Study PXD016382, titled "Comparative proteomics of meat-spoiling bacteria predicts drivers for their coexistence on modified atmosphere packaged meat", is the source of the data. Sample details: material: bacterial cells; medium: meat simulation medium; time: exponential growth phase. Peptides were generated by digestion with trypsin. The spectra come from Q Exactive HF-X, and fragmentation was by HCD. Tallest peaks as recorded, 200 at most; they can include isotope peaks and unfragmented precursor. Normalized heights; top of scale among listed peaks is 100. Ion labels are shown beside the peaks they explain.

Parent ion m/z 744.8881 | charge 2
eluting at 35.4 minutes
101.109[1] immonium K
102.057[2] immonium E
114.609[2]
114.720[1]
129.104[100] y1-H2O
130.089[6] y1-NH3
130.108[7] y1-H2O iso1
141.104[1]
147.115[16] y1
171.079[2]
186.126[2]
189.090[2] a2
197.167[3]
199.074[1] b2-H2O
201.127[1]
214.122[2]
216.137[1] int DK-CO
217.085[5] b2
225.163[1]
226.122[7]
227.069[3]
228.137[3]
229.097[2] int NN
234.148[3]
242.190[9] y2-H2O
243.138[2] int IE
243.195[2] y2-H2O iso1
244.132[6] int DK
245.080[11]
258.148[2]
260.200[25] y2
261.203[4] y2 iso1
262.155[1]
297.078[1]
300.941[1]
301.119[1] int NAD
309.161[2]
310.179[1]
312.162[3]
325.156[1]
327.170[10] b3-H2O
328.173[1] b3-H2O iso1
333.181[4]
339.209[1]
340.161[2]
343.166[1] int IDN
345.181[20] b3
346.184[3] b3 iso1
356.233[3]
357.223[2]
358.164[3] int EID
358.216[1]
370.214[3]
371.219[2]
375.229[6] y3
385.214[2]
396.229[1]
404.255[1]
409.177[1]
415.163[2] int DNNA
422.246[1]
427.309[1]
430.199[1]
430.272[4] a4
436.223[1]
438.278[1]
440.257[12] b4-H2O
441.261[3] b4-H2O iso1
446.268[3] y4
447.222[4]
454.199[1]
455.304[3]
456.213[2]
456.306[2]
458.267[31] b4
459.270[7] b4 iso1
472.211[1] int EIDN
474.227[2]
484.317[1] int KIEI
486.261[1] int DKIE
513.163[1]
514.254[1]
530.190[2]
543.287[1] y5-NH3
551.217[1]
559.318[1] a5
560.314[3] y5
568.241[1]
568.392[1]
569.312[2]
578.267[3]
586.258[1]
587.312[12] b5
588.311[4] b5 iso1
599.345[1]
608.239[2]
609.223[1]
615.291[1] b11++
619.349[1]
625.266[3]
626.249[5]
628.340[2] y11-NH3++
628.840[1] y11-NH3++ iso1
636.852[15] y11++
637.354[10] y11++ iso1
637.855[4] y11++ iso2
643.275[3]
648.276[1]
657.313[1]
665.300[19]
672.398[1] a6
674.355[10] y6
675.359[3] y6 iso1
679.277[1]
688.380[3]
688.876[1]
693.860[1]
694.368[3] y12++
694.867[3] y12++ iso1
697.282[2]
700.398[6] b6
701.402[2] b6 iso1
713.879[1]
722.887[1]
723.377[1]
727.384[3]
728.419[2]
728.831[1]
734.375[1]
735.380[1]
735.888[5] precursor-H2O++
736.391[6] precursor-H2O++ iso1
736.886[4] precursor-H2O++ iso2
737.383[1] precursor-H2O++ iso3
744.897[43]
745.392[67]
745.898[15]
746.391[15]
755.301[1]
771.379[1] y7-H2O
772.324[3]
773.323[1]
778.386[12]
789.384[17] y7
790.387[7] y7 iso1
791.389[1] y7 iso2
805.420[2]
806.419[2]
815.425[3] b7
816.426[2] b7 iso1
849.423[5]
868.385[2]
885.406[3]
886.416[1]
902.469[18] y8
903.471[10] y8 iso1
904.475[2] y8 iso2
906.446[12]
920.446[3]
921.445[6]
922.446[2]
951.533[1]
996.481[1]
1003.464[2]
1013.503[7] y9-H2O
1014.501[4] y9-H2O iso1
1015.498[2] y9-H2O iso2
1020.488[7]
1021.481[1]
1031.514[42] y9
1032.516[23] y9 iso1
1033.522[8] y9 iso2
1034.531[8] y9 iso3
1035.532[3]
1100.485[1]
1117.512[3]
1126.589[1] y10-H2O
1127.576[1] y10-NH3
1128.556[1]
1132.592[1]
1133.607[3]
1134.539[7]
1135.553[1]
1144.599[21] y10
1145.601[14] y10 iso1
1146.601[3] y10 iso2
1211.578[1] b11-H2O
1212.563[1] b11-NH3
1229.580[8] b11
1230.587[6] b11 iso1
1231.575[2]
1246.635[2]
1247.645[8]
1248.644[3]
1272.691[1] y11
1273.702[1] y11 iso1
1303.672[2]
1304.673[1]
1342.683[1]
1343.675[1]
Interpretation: TDKIEIDNNADLK [0.99]
PTMs: none
Formula: C62H105N17O25
Monoisotopic mass: 1487.7468 Da
Mass error: +10.0 ppm
Share of listed intensity explained: 60%
Bonds covered: 12 of 12
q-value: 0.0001
Residues the ladder does not order: none